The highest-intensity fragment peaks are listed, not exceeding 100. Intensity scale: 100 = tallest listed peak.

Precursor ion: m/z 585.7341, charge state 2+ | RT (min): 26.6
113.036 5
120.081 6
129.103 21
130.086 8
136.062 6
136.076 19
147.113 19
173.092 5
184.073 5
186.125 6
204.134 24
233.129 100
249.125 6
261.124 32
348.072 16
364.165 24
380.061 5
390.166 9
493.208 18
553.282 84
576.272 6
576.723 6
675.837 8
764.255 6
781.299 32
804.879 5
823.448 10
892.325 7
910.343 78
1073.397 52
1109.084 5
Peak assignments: y_1 +K at 147.113 | y_2 +G at 204.134 | y_3 +C(cam) at 364.165 | y_4 +E at 493.208 | y_6 +C(cam)Q at 781.299 | y_7 +E at 910.343 | y_8 +Y at 1073.397 | b_2 +PY at 261.124 | b_3 +E at 390.166 | y_1-H2O at 129.103 | y_1-NH3 at 130.086 | y_2-H2O at 186.125 | y_7-H2O at 892.325 | a_2 at 233.129 | prec-H2O++ at 576.723 | Imm-Y at 136.076
Candidates:
  PYEC(cam)QEC(cam)GK 85%
Modified residues: carbamidomethylation on C4 and carbamidomethylation on C7; Molecular formula: C47H71N13O18S2; Monoisotopic mass: 1169.4481 Da; Precursor mass error: +4.7 ppm; Measured neutral mass: 1169.454 Da

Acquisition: Source species: Homo sapiens. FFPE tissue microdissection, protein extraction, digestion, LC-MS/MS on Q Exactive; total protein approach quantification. Recorded for this sample: material: colorectal tissue, microdissected cells (FFPE); clinical group: adenoma. The enzyme used for digestion was trypsin. Fragmentation was done with HCD.